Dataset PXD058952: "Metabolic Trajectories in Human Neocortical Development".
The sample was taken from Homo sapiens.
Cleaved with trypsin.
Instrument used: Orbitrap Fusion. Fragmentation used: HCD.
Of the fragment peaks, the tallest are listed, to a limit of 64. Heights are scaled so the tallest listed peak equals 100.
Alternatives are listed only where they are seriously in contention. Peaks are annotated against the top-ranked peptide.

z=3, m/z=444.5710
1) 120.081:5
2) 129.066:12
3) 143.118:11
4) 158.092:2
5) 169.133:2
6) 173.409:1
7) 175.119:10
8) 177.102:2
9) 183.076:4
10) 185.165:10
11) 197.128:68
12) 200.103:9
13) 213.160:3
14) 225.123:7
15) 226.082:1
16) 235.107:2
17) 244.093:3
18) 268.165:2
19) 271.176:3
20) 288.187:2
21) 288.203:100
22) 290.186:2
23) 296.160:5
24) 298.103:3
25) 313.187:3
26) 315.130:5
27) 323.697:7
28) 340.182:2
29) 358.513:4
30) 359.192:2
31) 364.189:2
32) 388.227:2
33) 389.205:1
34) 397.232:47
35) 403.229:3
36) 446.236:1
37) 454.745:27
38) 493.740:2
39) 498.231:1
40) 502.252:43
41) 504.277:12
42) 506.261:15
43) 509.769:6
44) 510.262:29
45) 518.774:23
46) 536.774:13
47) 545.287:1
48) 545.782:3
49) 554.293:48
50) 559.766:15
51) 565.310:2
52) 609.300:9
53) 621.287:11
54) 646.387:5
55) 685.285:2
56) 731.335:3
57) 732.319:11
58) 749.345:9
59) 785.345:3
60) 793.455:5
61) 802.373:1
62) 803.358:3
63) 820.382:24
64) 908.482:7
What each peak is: 446.236 y7^2+; 510.262 y8^2+; 200.103 b2; 313.187 b3; 183.076 b2-NH3; 296.160 b3-NH3; 518.774 b9-H2O^2+
Sequence: QALQNELEKMK
Confidence in the match: weak
Lower-ranked matches: DGAIEDIITDLR via the M+1 peak [very weak]
Another sequence also explains some of the peaks.
Measured neutral mass: 1330.691 Da